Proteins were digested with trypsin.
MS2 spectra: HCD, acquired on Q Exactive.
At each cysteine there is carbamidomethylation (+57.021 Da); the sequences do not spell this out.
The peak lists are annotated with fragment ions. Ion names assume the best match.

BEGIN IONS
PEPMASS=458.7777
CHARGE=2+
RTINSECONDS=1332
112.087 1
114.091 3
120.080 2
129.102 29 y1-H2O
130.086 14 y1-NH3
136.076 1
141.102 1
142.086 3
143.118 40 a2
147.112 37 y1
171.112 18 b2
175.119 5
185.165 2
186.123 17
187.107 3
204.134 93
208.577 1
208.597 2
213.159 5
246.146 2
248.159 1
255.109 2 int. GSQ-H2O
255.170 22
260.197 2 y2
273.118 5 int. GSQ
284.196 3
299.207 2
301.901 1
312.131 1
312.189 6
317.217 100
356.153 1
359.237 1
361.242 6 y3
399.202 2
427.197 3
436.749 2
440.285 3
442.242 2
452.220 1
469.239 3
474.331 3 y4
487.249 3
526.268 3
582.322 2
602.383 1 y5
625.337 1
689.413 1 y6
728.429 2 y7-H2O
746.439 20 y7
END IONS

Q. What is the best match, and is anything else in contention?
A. AVGSQITLK (confidence 0.99)

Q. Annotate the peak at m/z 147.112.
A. The signal at m/z 147.112 corresponds to y1, namely the last residue (K), charge 1+.

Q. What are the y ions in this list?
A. y1, y2, y3, y4, y5, y6 and y7.

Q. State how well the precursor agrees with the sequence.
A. theoretical_mz=458.7767; error=+2.1 ppm.

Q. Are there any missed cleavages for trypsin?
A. None.